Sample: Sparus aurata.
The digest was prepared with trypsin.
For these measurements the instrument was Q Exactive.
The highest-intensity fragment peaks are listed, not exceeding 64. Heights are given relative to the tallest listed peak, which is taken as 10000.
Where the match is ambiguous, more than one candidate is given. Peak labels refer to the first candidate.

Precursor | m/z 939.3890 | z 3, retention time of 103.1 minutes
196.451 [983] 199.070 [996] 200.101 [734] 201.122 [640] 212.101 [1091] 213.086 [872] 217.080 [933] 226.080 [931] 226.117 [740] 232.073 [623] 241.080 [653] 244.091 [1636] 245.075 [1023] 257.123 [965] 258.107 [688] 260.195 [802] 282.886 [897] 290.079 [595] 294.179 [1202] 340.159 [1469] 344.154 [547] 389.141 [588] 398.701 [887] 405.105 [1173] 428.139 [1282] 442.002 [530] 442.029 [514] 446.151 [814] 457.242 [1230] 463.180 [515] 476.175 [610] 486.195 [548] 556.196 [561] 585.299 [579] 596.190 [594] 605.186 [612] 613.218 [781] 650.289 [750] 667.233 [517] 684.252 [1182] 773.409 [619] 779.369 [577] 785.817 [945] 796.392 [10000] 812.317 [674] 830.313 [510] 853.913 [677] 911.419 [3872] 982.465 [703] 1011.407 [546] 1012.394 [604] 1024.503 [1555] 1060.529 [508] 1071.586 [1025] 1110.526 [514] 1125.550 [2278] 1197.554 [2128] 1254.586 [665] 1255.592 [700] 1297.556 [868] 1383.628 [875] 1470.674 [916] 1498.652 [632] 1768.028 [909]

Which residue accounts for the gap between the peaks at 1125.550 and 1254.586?
gap=129.036; residue=glutamate (E); residue mass=129.043

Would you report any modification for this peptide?
Yes, the following: carbamidomethylation on C11.

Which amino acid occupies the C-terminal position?
Lysine (K)

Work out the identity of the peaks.
* 294.179 = y2 +FK
* 457.242 = y3 +Y
* 585.299 = y4 +Q
* 796.392 = y6 +PN
* 398.701 = y6 2+
* 911.419 = y7 +D
* 1024.503 = y8 +L
* 1125.550 = y9 +T
* 1254.586 = y10 +E
* 1383.628 = y11 +E
* 1498.652 = y12 +D
* 217.080 = b2 +ES
* 446.151 = b4 +ND
* 830.313 = b8
* 779.369 = y6-NH3
* 199.070 = b2-H2O
* 428.139 = b4-H2O
* 556.196 = b5-H2O
* 613.218 = b6-H2O
* 684.252 = b7-H2O
* 812.317 = b8-H2O
* 1011.407 = b10-H2O
* 1012.394 = b10-NH3
* 200.101 = int. AQ
* 212.101 = int. PN
* 213.086 = int. DP
* 232.073 = int. AC[Carbamidomethyl]
* 244.091 = int. DQ
* 245.075 = int. ED
* 257.123 = int. QQ
* 290.079 = int. C[Carbamidomethyl]E
* 340.159 = int. PNQ
* 405.105 = int. C[Carbamidomethyl]ED
* 650.289 = int. PNQYF
* 1255.592 = y10 isotope

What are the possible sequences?
ESNDQGAQQAC[Carbamidomethyl]EDEETLDPNQYFK (near certain)